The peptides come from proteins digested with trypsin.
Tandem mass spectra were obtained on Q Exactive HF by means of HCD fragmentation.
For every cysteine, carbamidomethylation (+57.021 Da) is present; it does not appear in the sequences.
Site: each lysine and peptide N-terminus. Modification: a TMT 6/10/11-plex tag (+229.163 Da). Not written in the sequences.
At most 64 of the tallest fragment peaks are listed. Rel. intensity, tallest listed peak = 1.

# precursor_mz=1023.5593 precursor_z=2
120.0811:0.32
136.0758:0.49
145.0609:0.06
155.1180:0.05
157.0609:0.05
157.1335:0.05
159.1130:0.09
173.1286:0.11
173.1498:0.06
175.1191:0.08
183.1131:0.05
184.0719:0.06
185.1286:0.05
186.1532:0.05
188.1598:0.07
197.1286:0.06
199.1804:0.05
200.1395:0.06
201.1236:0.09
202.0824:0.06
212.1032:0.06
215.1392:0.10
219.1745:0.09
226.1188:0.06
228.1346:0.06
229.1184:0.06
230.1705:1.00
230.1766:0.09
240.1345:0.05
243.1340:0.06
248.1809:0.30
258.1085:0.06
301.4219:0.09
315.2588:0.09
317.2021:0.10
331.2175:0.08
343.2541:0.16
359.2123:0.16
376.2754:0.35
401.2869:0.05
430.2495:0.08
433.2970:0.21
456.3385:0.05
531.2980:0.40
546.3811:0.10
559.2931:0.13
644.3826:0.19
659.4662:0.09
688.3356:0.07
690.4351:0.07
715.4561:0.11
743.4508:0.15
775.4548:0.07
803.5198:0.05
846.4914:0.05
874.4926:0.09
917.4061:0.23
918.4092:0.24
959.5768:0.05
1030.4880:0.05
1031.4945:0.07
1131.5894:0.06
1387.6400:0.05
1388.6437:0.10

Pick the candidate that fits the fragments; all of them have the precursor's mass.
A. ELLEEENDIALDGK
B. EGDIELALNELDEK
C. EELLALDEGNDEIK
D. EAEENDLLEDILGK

It is D, EAEENDLLEDILGK.

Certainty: high
Labelled peaks: 230.17 [intact tag]; 331.22 [a1]; 359.21 [b1]; 376.28 [y1]; 430.25 [b2]; 433.30 [y2]; 531.30 [a3]; 546.38 [y3]; 559.29 [b3]; 659.47 [y4]; 688.34 [b4]; 917.41 [b6]; 918.41 [b6 iso1]; 1030.49 [b7]; 1387.64 [b10]